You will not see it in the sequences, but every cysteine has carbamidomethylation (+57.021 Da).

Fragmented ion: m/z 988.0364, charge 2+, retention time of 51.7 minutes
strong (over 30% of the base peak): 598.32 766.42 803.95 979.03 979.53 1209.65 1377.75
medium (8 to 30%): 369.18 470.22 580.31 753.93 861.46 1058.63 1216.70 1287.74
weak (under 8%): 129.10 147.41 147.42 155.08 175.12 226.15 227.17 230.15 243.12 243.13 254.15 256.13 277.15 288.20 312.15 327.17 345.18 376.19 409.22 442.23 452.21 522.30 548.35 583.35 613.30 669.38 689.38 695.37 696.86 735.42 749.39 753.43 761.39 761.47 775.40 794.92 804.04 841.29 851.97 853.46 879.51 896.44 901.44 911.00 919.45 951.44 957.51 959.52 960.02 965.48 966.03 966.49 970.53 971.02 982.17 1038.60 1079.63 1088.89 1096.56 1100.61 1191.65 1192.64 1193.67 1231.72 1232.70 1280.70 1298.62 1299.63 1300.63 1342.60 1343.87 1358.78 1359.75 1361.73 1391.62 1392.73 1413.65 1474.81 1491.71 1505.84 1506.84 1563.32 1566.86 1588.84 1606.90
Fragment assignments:
| m/z | ion |
|---|---|
| 155.08 | b2 |
| 175.12 | y1 |
| 226.15 | a3 |
| 227.17 | int(LI) |
| 230.15 | int(TK) |
| 254.15 | b3 |
| 312.15 | int(PVD) |
| 327.17 | int(DTK-H2O) |
| 345.18 | int(DTK) |
| 369.18 | b4 |
| 409.22 | y3 |
| 442.23 | a5 |
| 452.21 | b5-H2O |
| 470.22 | b5 |
| 522.30 | y4 |
| 580.31 | b6-H2O |
| 598.32 | b6 |
| 669.38 | y5 |
| 689.38 | y12++ |
| 695.37 | b7 |
| 749.39 | y6-NH3 |
| 753.43 | y13++ |
| 753.93 | y13++ iso1 |
| 766.42 | y6 |
| 803.95 | y14++ |
| 861.46 | y15++ |
| 879.51 | y7 |
| 896.44 | b9 |
| 911.00 | y16++ |
| 959.52 | y17++ |
| 960.02 | y17++ iso1 |
| 965.48 | b10-H2O |
| 979.03 | p-H2O++ |
| 979.53 | p-NH3++ |
| 1079.63 | y9 |
| 1096.56 | b11 |
| 1191.65 | b12-H2O |
| 1193.67 | y10 |
| 1209.65 | b12 |
| 1280.70 | y11 |
| 1359.75 | y12-H2O |
| 1377.75 | y12 |
| 1505.84 | y13 |
| 1506.84 | y13 iso1 |
| 1566.86 | b15 |
| 1606.90 | y14 |
Sequences that fit:
1) GPVDTKPSNSLIPFLSFR [99%]
Modified residues: none; Molecular formula: C91H143N23O26; Calculated mass: 1974.0575 Da; Order not fixed by the main ion series: S10-L11, S16-F17

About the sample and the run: Fragmented using HCD. These are synthetic peptides, not a digest.